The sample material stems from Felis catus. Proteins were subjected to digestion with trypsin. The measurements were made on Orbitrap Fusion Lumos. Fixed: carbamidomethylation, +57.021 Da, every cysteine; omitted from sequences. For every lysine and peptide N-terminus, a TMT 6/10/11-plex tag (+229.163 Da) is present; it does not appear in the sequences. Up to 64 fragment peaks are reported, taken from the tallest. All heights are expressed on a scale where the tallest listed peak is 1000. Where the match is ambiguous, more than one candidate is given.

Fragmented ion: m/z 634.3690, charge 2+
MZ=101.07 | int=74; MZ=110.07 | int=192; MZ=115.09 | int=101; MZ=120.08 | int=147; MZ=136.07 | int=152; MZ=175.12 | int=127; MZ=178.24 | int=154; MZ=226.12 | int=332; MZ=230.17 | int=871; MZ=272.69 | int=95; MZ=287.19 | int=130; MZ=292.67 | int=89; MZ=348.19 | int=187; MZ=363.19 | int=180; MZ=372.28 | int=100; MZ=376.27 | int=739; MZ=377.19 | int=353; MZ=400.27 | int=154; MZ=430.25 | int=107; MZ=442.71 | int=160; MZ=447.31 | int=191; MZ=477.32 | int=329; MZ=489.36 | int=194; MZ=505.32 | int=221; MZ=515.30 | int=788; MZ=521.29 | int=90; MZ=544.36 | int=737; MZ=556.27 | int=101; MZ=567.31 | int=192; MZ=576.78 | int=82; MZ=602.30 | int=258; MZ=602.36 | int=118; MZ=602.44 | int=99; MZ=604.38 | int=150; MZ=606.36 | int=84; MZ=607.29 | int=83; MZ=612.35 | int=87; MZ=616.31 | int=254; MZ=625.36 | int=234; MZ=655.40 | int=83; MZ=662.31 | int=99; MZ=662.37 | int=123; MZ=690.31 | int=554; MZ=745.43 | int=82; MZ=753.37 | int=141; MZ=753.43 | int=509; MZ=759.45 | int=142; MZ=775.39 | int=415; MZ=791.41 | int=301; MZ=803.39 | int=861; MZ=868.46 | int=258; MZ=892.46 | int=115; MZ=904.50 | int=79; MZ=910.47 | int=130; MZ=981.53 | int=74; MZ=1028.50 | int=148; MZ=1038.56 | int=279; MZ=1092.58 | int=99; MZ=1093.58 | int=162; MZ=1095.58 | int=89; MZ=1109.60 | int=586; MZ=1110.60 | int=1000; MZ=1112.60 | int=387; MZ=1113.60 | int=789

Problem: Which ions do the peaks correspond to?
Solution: 376.27: y1+ +K, 477.32: y2+ +T, 606.36: y3+ +E, 753.43: y4+ +F, 868.46: y5+ +D, 981.53: y6+ +L, 287.19: b1+ +G, 400.27: b2+ +L, 515.30: b3+ +D, 662.37: b4+ +F, 791.41: b5+ +E, 892.46: b6+ +T, 372.28: a2+, 625.36: p-H2O++, 120.08: imm F, 230.17: cleaved tag

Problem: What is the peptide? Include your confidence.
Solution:
  GLDFETK (high)
Probably co-isolated: EQEHMINWVEK/3 at m/z 634.34, with 505.32: y2+, 604.38: y3+, 616.31: b3+, 753.37: b4+, 904.50: y5+